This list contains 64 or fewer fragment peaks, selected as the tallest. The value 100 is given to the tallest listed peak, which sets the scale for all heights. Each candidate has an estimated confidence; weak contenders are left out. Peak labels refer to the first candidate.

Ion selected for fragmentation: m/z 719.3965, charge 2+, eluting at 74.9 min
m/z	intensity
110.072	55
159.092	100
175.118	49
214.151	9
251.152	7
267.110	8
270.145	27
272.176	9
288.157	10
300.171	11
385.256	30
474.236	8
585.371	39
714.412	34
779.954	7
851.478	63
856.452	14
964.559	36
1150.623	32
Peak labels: imm. H (110.072), imm. W (159.092), y1 (175.118), internal-LH (251.152), internal-HE (267.110), b3-H2O (270.145), internal-IW-CO (272.176), b3 (288.157), internal-IW (300.171), y3 (385.256), b4 (474.236), y5 (585.371), y6 (714.412), y7 (851.478), y8 (964.559), y9 (1150.623)
Best candidate: SSIWLHESIPLR
Probability: 0.99
Matched intensity: 95%; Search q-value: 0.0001; Residues the ladder does not order: S1-I3, S8-I9, P10-L11

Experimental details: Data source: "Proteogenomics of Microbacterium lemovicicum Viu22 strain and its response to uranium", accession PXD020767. Organism: Microbacterium sp. LEw-1055. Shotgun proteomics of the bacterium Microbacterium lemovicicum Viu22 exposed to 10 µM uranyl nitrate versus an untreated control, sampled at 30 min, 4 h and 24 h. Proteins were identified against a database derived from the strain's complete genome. Sample conditions: strain: Viu22. The digest was prepared with trypsin. Spectra were acquired on Q Exactive HF.